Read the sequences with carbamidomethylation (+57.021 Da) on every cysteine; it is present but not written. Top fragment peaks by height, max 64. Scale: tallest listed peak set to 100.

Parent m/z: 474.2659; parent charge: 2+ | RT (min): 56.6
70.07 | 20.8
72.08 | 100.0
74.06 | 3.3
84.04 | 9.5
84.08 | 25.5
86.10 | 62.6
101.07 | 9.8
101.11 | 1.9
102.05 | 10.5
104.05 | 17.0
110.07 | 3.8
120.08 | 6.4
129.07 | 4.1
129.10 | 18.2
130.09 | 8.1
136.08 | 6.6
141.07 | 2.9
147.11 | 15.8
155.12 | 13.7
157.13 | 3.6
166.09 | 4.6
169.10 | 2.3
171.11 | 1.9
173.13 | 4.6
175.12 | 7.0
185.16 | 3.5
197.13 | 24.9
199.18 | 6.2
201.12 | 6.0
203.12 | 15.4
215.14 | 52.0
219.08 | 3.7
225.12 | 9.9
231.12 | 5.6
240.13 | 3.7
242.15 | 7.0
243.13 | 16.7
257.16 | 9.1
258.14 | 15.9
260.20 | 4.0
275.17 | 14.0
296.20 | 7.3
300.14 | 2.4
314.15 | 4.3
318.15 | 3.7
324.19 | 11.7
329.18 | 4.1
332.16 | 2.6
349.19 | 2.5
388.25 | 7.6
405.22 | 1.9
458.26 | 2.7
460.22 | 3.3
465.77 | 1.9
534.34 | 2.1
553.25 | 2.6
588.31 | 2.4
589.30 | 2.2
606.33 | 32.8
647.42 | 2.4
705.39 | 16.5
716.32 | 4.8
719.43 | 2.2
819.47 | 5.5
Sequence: ELVMSLQK
Assignment confidence: 99%
Modified residues: none
Chemical formula: C41H74N10O13S
Mass error: +1.6 ppm
Matched intensity: 77%
Bonds covered: 5 of 7
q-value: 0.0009
Residues whose order the peaks leave open: E1-L2, M4-S5
Matched peaks: 72.08 (immonium V), 84.04 (immonium E-H2O), 84.08 (immonium K-NH3), 86.10 (immonium L/I), 101.07 (immonium Q), 101.11 (immonium K), 102.05 (a1), 104.05 (immonium M), 129.10 (y1-H2O), 130.09 (y1-NH3), 147.11 (y1), 173.13 (int SL-CO), 201.12 (int SL), 203.12 (int VM-CO), 215.14 (a2), 219.08 (int MS), 225.12 (b2-H2O), 231.12 (int VM), 242.15 (int LQ), 243.13 (b2), 257.16 (y2-H2O), 258.14 (y2-NH3), 275.17 (y2), 300.14 (int VMS-H2O), 314.15 (int MSL-H2O), 318.15 (int VMS), 324.19 (b3-H2O), 329.18 (int SLQ), 332.16 (int MSL), 388.25 (y3), 458.26 (y4-NH3), 460.22 (int MSLQ), 588.31 (y5-H2O), 589.30 (y5-NH3), 606.33 (y5), 705.39 (y6)

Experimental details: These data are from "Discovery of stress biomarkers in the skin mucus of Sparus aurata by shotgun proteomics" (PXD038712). Sample species: Sparus aurata. The sample: material: skin mucus; treatment: hypoxia. The protein sample was treated with trypsin for digestion. Note that the instrument was Q Exactive.